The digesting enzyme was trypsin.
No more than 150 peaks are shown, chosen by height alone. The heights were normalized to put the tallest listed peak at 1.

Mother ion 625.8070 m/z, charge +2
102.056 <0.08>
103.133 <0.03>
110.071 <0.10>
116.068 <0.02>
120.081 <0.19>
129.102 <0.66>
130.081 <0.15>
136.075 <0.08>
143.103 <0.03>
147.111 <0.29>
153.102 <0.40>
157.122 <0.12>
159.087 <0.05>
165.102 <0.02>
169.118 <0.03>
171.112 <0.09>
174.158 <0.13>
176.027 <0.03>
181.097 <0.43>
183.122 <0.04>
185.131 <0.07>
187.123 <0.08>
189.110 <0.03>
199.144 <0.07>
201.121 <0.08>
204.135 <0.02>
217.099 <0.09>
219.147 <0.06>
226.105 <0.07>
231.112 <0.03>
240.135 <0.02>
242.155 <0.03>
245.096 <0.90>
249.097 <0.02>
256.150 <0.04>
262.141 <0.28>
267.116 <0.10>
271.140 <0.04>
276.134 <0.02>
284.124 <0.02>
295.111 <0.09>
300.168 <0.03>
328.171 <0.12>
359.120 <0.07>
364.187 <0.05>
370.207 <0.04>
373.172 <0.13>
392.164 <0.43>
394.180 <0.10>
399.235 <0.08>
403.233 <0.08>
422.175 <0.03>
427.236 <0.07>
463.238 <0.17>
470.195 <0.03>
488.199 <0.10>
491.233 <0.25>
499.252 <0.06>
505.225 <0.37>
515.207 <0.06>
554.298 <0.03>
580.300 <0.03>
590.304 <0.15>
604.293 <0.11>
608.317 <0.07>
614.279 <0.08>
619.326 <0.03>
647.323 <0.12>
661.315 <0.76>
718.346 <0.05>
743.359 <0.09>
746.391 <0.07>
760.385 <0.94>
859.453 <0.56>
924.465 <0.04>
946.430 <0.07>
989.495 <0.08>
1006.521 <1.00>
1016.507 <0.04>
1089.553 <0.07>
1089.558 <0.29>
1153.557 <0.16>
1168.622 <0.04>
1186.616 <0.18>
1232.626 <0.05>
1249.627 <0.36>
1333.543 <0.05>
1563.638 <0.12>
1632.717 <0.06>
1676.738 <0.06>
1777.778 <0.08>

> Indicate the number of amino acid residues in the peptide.
The peptide is 11 residues long.

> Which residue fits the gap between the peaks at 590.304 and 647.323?
The step is 57.019; glycine (G) has residue mass 57.021 and matches it.

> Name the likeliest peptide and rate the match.
PM[Oxidation]FVVGVNEDK (prob. 0.98)

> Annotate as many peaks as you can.
- y1, 147.11
- y2, 262.14
- y4, 505.23
- y5, 604.29
- y6, 661.32
- y7, 760.39
- y8, 859.45
- y9, 1006.52
- y10, 1153.56
- b2, 245.10
- b3, 392.16
- b4, 491.23
- b5, 590.30
- b6, 647.32
- b7, 746.39
- y1-H2O, 129.10
- y3-H2O, 373.17
- y4-NH3, 488.20
- y7-NH3, 743.36
- y10-CH4SO, 1089.56
- b2-CH4SO, 181.10
- b4-CH4SO, 427.24
- a2, 217.10
- a4, 463.24
- a6, 619.33
- internal-VV, 199.14
- internal-M[Oxidation]F-CO, 267.12
- internal-GVN, 271.14
- internal-M[Oxidation]F, 295.11
- internal-NED, 359.12
- internal-VGVN, 370.21
- internal-M[Oxidation]FV, 394.18
- internal-FVVG, 403.23
- E immonium, 102.06
- F immonium, 120.08

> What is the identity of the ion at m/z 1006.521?
m/z 1006.521 is due to y9, that is, the last 9 residues (FVVGVNEDK), charge 1+.